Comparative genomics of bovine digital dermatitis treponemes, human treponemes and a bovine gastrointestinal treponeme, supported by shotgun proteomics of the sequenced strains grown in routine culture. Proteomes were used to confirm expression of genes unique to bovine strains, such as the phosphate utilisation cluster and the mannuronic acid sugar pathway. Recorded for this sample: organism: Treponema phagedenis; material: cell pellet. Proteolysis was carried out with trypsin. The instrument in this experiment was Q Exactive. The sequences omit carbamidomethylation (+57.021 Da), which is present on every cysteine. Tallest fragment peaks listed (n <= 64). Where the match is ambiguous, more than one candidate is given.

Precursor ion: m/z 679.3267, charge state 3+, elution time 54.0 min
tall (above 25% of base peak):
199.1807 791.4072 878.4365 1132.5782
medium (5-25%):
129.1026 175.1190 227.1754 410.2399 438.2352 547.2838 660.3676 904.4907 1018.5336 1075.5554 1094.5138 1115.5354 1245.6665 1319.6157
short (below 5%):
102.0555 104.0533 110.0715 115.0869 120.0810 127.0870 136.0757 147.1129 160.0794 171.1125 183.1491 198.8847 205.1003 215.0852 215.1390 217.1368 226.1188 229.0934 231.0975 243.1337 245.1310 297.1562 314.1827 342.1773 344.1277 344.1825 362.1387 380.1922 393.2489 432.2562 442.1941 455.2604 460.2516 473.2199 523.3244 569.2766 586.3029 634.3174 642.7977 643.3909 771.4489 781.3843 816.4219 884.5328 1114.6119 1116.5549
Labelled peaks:
ion	m/z
y7	878.4365
y4	547.2838
y11	1319.6157
y1	175.1190
y9	1094.5138
immonium F	120.0810
y3	432.2562
immonium M	104.0533
int PQTD	442.1941
b3-H2O	344.1277
b2-H2O	215.0852
y5	634.3174
immonium E	102.0555
y6	781.3843
a2	205.1003
b3	362.1387
int TEI	344.1825
Putative peptide: MTEIELPQTDPFSDKER (confident, 99%)
Modifications: none
Molecular formula: C87H138N22O32S
Theoretical neutral mass: 2034.9568 Da
Error: +0.7 ppm
Intensity explained: 24%
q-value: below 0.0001